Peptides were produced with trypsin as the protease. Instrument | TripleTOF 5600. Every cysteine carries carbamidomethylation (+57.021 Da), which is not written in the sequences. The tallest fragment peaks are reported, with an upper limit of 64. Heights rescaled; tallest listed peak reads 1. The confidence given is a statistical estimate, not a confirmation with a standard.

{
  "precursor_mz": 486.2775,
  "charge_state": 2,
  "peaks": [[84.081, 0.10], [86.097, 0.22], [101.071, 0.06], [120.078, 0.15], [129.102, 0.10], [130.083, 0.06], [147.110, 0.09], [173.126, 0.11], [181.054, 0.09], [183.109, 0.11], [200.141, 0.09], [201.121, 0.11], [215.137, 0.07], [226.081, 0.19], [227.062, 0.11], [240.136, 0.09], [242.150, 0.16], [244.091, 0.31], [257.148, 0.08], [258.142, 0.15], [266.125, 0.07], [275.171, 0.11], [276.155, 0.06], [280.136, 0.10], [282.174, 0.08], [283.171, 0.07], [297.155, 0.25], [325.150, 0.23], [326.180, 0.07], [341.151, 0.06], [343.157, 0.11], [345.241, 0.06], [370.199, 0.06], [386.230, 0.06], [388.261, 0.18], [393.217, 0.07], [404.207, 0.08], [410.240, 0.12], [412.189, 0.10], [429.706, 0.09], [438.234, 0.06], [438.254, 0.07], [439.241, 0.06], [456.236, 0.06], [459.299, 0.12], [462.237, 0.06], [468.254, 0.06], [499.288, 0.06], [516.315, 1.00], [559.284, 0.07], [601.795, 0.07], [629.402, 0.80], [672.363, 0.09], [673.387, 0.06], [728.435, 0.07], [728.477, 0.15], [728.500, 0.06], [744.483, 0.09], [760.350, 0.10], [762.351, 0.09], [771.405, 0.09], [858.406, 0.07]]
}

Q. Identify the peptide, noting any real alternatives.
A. ENVLGALQK 99%

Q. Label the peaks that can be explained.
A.
mz,ion
275.171,y2
388.261,y3
459.299,y4
516.315,y5
629.402,y6
728.477,y7
244.091,b2
343.157,b3
456.236,b4
129.102,y1-H2O
258.142,y2-NH3
499.288,y5-NH3
226.081,b2-H2O
325.150,b3-H2O
438.234,b4-H2O
242.150,internal-LQ
84.081,imm(K-NH3)
86.097,imm(L/I)
101.071,imm(Q)

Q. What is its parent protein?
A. LisH domain-containing protein ARMC9 (ARMC9, Q7Z3E5), residues 433 to 441.

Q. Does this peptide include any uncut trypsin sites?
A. Count: 0.

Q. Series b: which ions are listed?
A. b2, b3 and b4.